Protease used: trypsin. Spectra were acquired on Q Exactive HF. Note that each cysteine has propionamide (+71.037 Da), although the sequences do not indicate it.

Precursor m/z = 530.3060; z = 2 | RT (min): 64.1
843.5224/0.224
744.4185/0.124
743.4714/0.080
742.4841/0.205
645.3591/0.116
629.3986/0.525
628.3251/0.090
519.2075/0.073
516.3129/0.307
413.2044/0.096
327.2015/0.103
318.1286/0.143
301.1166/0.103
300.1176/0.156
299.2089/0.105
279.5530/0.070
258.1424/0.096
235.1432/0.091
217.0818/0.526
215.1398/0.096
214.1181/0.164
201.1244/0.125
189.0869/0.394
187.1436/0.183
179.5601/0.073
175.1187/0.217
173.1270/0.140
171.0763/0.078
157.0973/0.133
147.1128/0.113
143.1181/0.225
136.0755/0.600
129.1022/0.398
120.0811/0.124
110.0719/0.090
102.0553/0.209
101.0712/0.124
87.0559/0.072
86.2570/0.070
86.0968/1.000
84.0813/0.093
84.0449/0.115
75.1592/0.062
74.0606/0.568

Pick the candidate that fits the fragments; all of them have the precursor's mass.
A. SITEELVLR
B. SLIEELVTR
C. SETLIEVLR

Answer: C
Matching the b and y ions to the spectrum gives 3 for A, 2 for B and 7 for C.

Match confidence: 0.99
Peak assignments: T immonium (74.0606); E-H2O immonium (84.0449); L/I immonium (86.0968); E immonium (102.0553); y1 (175.1187); internal TL-CO (187.1436); a2 (189.0869); internal TL (215.1398); b2 (217.0818); b3-H2O (300.1176); b3 (318.1286); b4-H2O (413.2044); y4 (516.3129); y5 (629.3986); y6 (742.4841); y7 (843.5224)